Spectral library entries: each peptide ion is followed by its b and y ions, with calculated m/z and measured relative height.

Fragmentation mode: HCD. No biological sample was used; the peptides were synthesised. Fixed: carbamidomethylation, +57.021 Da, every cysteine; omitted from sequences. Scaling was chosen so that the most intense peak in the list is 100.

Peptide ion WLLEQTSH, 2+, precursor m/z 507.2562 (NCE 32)
156.08 41 = y1
243.11 33 = y2
300.17 31 = b2
344.16 26 = y3
472.22 14 = y4
601.26 35 = y5
714.34 100 = y6
827.43 35 = y7

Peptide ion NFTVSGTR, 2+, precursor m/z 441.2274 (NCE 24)
175.12 1 = y1
262.12 29 = b2
333.19 8 = y3
363.17 7 = b3
384.21 3 = y7(2+)
420.22 37 = y4
519.29 39 = y5
620.34 100 = y6
767.40 3 = y7

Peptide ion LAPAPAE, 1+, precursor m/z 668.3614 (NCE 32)
185.13 2 = b2
219.10 5 = y2
282.18 10 = b3
316.15 100 = y3
353.22 4 = b4
387.19 6 = y4
484.24 30 = y5
555.28 2 = y6

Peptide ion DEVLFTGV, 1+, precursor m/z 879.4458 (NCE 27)
175.11 3 = y2
245.08 36 = b2
276.16 14 = y3
344.15 100 = b3
423.22 16 = y4
457.23 45 = b4
536.31 4 = y5
604.30 12 = b5
635.38 2 = y6
705.35 9 = b6
762.37 3 = b7